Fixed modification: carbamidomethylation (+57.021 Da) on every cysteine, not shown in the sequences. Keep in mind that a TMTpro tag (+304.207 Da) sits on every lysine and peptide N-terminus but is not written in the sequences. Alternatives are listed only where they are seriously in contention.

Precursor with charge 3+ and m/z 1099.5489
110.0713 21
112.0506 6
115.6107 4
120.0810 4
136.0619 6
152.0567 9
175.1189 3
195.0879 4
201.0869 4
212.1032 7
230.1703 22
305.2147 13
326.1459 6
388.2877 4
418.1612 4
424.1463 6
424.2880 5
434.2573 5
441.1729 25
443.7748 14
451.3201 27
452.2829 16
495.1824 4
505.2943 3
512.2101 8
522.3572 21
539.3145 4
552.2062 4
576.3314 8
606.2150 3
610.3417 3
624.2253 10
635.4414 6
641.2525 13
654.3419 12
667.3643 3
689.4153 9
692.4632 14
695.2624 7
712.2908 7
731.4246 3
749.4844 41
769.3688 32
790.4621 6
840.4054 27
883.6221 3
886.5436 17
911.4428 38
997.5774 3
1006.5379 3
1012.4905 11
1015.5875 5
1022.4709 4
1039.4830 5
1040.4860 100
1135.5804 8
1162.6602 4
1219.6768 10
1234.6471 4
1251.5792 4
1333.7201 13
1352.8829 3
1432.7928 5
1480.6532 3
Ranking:
1) FSDDAAEPNNDAEALVNGFEHGGLAK (confidence 99%)
Chemical formula: C131[13C]14H220N34[15N]4O49
Calculated monoisotopic mass: 3295.6242 Da
Share of listed intensity explained: 78%
Cleavages seen: 20 of 25
Neutral mass: 3295.625 Da
Matched peaks: 110.0713 imm(H), 120.0810 imm(F), 195.0879 internal-HG, 201.0869 internal-AE, 212.1032 internal-PN, 305.2147 cleaved tag, 326.1459 internal-PNN, 424.2880 a1, 441.1729 internal-PNND, 443.7748 y6++, 451.3201 y1, 452.2829 b1, 512.2101 internal-PNNDA, 522.3572 y2, 539.3145 b2, 610.3417 y9++, 635.4414 y3, 641.2525 internal-PNNDAE, 654.3419 b3, 667.3643 y10++, 692.4632 y4, 749.4844 y5, 769.3688 b4, 840.4054 b5, 886.5436 y6, 911.4428 b6, 997.5774 y7-H2O, 1012.4905 a7, 1015.5875 y7, 1022.4709 b7-H2O, 1040.4860 b7, 1162.6602 y8, 1219.6768 y9, 1251.5792 b9, 1333.7201 y10, 1432.7928 y11, 1480.6532 b11
Likely also present: EAALTSEEVGADLEQVEVLQKK [z=3] - 505.2943 b2, 576.3314 b3, 689.4153 b4, 790.4621 b5, 883.6221 y2, 1006.5379 b7, 1135.5804 b8, 1234.6471 b9, 1352.8829 y6

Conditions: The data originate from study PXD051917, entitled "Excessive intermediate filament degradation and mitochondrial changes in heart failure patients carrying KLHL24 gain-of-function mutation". Origin (species): Homo sapiens. Protease used: trypsin. Acquired on Orbitrap Exploris 480 with HCD.